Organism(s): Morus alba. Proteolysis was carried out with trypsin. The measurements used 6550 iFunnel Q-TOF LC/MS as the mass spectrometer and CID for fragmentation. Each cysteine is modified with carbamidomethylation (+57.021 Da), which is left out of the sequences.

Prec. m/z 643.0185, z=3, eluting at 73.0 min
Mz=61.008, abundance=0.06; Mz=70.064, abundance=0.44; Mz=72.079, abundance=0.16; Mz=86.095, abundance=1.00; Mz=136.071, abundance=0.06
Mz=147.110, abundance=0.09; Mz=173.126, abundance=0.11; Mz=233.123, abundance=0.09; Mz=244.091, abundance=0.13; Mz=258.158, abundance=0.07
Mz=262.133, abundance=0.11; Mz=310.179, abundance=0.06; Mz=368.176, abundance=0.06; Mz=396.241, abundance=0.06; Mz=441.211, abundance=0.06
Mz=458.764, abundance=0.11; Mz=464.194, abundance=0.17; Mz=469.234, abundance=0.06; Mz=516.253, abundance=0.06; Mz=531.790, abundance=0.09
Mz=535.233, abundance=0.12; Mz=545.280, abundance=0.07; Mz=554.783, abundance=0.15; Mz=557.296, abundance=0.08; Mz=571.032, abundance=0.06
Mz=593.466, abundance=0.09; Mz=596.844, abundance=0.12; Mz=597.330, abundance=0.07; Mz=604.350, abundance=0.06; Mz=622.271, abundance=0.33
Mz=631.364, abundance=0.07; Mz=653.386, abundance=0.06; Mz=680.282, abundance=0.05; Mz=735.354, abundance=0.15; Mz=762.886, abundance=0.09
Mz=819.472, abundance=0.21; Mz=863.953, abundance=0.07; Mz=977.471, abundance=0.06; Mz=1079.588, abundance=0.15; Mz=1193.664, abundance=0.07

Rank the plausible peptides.
SLAVHPTLPYLLSASDDK (confidence 0.90)

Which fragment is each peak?
70.064 (imm. P), 72.079 (imm. V), 86.095 (imm. L/I), 147.110 (y1), 173.126 (a2), 368.176 (y7++), 458.764 (b9++), 464.194 (y4), 535.233 (y5), 554.783 (y10++), 596.844 (b11++), 622.271 (y6), 653.386 (b12++), 735.354 (y7), 819.472 (b8), 863.953 (y16++), 1079.588 (b10)

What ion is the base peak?
m/z 86.095 is assigned as imm. L/I, that is, the immonium ion of leucine or isoleucine.

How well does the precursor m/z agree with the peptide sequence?
m/z calculated: 643.0106. Resulting error: +12.4 ppm.

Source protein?
Beta'-coat protein (L484_019430, W9S4T4, Morus notabilis), residues 158 to 175.